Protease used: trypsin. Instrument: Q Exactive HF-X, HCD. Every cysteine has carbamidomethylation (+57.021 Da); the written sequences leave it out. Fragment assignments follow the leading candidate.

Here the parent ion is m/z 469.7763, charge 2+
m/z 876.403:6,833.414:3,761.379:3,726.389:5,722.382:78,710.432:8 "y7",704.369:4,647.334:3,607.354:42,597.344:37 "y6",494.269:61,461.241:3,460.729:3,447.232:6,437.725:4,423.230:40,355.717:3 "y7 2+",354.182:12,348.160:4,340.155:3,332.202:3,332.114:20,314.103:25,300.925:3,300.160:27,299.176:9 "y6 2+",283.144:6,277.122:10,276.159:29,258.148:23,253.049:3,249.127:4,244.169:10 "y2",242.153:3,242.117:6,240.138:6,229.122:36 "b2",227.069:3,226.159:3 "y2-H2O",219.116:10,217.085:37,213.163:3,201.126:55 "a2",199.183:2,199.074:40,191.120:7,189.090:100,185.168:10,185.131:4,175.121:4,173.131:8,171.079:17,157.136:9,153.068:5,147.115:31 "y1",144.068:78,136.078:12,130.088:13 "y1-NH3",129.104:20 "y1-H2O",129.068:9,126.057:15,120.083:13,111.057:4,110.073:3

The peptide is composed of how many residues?
9 amino acid residues.

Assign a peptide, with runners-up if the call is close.
1) DIIPNAAPK (confidence 98%)
Probable co-eluting peptide: DTDLAFEK [z=2] - b2 217.085, y2 276.159, b3 332.114, y3 423.230, y4 494.269, y5 607.354, y6 722.382